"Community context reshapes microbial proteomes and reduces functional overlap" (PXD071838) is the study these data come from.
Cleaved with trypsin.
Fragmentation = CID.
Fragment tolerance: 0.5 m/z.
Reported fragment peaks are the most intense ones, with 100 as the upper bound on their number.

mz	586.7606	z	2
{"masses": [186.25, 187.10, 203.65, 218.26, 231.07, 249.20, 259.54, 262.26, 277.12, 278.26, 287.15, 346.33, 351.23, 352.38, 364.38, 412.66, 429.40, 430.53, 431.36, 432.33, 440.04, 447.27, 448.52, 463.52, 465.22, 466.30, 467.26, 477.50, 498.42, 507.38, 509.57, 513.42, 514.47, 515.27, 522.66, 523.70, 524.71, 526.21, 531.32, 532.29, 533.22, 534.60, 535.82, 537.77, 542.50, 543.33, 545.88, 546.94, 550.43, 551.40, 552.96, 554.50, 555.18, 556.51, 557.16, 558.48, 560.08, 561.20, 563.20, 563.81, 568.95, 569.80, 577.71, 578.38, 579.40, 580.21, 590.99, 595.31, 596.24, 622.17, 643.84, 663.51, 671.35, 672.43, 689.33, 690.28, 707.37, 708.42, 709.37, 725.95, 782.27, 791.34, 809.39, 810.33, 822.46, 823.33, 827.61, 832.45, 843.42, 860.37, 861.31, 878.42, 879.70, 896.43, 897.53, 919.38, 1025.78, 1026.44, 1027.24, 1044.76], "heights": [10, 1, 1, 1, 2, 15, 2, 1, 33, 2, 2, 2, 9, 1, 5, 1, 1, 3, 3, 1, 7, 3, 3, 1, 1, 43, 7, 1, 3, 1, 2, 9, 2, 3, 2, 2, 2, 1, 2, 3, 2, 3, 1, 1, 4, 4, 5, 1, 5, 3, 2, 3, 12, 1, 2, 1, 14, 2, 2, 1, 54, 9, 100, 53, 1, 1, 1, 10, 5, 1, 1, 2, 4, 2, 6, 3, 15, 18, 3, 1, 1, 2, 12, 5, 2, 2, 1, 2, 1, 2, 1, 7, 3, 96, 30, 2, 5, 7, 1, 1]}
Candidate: FESTLEN[Deamidated]GM[Oxidation]K
Est. probability: 99%
PTMs: deamidation on N7 and oxidation on M9 | Molecular formula: C49H77N11O20S | Error: -0.0 ppm | Protein's organism: Butyrivibrio fibrisolvens | Measured neutral mass: 1171.507 Da
Fragment ions:
* 351.23 = y3
* 466.30 = y4
* 595.31 = y5
* 708.42 = y6
* 809.39 = y7
* 896.43 = y8
* 513.42 = y9^2+
* 277.12 = b2
* 707.37 = b6
* 822.46 = b7
* 1026.44 = b9
* 878.42 = y8-H2O
* 447.27 = b4-H2O
* 689.33 = b6-H2O
* 249.20 = a2
* 577.71 = prec-H2O^2+
* 352.38 = y3 13C
* 467.26 = y4 13C
* 596.24 = y5 13C
* 709.37 = y6 13C
* 810.33 = y7 13C
* 897.53 = y8 13C
* 1027.24 = b9 13C